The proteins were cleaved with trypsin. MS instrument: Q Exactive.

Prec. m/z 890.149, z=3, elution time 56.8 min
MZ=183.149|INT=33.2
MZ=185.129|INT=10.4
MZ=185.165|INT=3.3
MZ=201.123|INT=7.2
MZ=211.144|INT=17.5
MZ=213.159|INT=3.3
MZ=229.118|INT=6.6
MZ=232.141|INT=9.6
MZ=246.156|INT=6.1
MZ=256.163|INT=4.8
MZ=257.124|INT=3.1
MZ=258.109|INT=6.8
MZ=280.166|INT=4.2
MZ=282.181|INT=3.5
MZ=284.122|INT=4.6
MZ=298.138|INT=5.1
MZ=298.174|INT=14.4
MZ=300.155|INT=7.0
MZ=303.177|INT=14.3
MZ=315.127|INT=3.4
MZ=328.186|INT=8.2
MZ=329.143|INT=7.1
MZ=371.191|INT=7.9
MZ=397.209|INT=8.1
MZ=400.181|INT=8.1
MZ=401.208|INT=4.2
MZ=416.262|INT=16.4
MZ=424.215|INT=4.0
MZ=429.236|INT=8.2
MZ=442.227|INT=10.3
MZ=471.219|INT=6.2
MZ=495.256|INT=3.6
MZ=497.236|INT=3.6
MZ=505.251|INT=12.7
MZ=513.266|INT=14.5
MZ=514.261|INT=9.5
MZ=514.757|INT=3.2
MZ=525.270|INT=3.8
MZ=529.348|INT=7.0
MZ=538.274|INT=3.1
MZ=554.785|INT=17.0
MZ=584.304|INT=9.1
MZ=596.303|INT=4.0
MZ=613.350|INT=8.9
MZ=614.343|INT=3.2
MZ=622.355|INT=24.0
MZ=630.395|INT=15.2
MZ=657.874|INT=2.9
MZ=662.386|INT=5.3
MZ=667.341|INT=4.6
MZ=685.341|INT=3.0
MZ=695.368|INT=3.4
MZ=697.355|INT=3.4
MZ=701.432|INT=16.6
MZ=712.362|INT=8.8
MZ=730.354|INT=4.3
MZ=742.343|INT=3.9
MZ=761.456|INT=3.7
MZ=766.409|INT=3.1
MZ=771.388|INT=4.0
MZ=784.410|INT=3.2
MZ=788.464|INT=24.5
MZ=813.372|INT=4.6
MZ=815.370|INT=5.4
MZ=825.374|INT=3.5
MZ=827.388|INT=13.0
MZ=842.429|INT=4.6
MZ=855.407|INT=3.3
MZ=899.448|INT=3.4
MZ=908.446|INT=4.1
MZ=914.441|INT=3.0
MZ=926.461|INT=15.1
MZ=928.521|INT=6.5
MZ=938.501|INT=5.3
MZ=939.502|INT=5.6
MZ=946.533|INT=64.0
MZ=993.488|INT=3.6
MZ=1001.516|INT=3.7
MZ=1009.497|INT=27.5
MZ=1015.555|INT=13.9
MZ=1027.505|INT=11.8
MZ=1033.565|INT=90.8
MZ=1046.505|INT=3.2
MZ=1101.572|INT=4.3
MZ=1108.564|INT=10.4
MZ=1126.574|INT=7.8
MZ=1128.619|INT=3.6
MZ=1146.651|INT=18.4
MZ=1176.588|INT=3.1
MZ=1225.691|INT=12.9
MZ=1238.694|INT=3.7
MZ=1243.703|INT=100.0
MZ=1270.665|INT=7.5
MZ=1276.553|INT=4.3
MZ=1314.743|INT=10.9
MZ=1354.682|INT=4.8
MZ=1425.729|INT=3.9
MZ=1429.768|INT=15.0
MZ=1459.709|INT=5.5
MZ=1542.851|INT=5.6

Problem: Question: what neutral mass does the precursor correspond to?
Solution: 2667.425 Da, from (m/z − 1.00728) × 3.

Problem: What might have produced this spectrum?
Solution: LAADAAAQDVTVLDAPISGTSATILAGR, probable, 90%

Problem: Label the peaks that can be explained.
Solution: 183.149 internal PI-CO, 185.129 b2, 185.165 internal VL-CO, 201.123 internal VT, 211.144 internal PI, 213.159 internal VL, 229.118 internal LD, 232.141 y2, 256.163 b3, 258.109 internal AAD, 282.181 internal API, 300.155 internal LDA, 303.177 y3, 328.186 internal VLD, 371.191 b4, 397.209 internal LDAP, 416.262 y4, 424.215 b5-H2O, 429.236 internal TVLD, 442.227 b5, 495.256 b6-H2O, 513.266 b6, 529.348 y5, 584.304 b7, 613.350 y13-H2O²⁺, 622.355 y13²⁺, 630.395 y6, 657.874 y14²⁺, 701.432 y7, 712.362 b8, 788.464 y8, 827.388 b9, 908.446 b10-H2O, 926.461 b10, 928.521 y10-H2O, 946.533 y10, 1009.497 b11-H2O, 1015.555 y11-H2O, 1027.505 b11, 1033.565 y11, 1108.564 b12-H2O, 1126.574 b12, 1146.651 y12, 1225.691 y13-H2O, 1243.703 y13, 1314.743 y14, 1354.682 b14, 1425.729 b15, 1429.768 y15, 1542.851 y16

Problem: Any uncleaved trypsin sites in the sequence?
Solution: Zero.

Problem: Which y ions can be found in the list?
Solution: y2, y3, y4, y5, y6, y7, y8, y10, y11, y12, y13, y14, y15 and y16.